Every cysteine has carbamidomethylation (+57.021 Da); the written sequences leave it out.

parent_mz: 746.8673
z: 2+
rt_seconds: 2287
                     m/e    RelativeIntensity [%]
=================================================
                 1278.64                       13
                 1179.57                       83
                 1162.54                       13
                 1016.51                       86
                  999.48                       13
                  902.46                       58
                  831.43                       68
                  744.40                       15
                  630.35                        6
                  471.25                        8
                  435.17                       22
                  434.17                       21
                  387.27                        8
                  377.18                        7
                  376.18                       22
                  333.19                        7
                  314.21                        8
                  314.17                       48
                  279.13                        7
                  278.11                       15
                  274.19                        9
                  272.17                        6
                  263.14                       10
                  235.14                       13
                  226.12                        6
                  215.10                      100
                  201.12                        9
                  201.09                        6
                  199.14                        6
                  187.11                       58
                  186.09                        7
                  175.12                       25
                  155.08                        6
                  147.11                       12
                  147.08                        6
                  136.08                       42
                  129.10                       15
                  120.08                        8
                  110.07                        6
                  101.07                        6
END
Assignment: DVVYNASNNELVR, 0.90
PTMs: none; Chemical formula: C63H101N19O23; Intensity explained: 79%; Cleavages seen: 10 of 12; Protein: 40S ribosomal protein S8 (LOC116305119, A0A6P8IUU3); Protein positions: 80-92
Peak identities:
mz,ion
136.08,imm Y
175.12,y1
186.09,NA internal
187.11,a2
199.14,VV internal
215.10,b2
235.14,VY-CO internal
263.14,VY internal
274.19,y2
278.11,YN internal
314.17,b3
377.18,VYN internal
387.27,y3
630.35,y5
744.40,y6
831.43,y7
902.46,y8
999.48,y9-NH3
1016.51,y9
1162.54,y10-NH3
1179.57,y10
1278.64,y11

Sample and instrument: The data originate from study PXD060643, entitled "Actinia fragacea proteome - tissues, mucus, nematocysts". The sample comes from Actinia fragacea. Experimental condition: extract: SDT buffer protein extract, trypsin digest. Peptides were generated by digestion with trypsin. Instrument for these spectra: Q Exactive HF.